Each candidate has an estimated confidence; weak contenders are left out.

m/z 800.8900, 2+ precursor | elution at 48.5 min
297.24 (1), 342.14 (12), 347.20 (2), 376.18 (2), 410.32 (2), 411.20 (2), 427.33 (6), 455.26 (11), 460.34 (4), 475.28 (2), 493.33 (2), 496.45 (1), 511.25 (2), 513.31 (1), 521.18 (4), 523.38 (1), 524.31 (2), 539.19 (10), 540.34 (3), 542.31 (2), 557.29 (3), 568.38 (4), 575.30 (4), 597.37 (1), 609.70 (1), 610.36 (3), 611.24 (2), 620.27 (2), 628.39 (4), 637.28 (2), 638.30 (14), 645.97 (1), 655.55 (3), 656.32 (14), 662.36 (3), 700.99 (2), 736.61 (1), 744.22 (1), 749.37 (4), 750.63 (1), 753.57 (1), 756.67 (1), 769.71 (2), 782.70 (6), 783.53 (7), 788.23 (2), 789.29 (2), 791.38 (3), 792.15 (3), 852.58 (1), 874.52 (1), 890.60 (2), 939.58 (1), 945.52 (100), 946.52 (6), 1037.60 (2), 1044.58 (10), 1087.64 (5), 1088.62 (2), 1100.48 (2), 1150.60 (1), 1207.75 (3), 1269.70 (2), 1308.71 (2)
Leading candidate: EYTYVPVSGEELSK
Reliability: 0.99
Modified residues: none; Chemical formula: C72H109N15O26; Calculated mass: 1599.7668 Da; Mass error: -0.9 ppm; Matched intensity: 56%; Backbone bonds with an ion: 6 of 13; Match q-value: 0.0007; Protein: Glycosyl transferase family 2 (SAMN02745229_04040, A0A1M6G7I7); Position in protein: 34-47; Observed mass: 1599.765 Da
Ions assigned:
- 662.36: y6
- 749.37: y7
- 945.52: y9
- 1044.58: y10
- 1207.75: y11
- 1308.71: y12
- 557.29: b4
- 656.32: b5
- 539.19: b4-H2O
- 638.30: b5-H2O
- 628.39: a5
- 540.34: b4-H2O+i
- 946.52: y9+i

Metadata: Cell pellets sonicated, proteins separated by SDS-PAGE with in-gel digestion, or S-Trap plus basic pH reversed-phase fractionation for pairwise pellets; supernatants enriched with StrataClean beads then gel. C18 nanoLC, CID data-dependent MS/MS on LTQ Orbitrap, Velos Pro or Elite. The sample: medium: YCFA medium. Protein digestion was performed with trypsin. Frag. method: CID. MS2 resolution: low (0.5 m/z tolerance).